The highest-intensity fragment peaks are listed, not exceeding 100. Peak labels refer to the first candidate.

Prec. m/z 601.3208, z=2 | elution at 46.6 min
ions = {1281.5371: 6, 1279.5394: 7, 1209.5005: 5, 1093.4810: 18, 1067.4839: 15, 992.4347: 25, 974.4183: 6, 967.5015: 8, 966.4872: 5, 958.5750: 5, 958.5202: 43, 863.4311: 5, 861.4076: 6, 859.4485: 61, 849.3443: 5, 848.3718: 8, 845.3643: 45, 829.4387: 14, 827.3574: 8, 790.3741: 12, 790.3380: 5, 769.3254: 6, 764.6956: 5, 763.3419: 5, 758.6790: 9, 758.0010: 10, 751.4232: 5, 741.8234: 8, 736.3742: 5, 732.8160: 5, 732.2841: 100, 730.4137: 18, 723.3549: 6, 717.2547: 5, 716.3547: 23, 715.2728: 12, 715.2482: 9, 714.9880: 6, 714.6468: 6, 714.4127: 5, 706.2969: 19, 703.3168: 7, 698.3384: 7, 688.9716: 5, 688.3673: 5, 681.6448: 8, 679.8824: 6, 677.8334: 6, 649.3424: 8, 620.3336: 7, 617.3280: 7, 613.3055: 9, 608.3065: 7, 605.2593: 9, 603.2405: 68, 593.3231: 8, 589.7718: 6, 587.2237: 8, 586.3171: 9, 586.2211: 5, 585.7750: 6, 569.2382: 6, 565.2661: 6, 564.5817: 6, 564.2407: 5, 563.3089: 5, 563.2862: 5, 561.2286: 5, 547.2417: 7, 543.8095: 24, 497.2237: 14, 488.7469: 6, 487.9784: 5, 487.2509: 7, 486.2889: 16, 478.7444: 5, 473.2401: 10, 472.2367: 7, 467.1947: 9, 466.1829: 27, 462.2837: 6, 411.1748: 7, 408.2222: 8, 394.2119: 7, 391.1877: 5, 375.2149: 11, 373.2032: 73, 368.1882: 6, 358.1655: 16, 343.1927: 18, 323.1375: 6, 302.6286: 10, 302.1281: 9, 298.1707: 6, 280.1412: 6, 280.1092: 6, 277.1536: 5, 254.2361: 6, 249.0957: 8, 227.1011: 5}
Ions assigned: 373.2032 -> y3 +PEK | 486.2889 -> y4 +L | 617.3280 -> y5 +M | 730.4137 -> y6 +L | 859.4485 -> y7 +E | 958.5202 -> y8 +V | 543.8095 -> y9++ +K | 343.1927 -> b3 +DKV | 472.2367 -> b4 +E | 716.3547 -> b6 +LM | 829.4387 -> b7 +L | 227.1011 -> b2-NH3 | 698.3384 -> b6-H2O | 688.3673 -> a6 | 473.2401 -> VELM internal | 487.2509 -> ELML internal
Proposed peptides:
1. DKVELMLPEK 99%
Share of listed intensity explained: 29% | Cleavages seen: 7 of 9 | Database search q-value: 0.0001 | Peptide ends: one end was not made by the enzyme | Stretches of unproven order: P8-K10

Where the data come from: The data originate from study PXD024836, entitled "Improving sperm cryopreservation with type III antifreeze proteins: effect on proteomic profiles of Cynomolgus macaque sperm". Conditions of this sample: organism: Macaca fascicularis; material: sperm. Proteolysis was carried out with trypsin. Instrument = timsTOF Pro.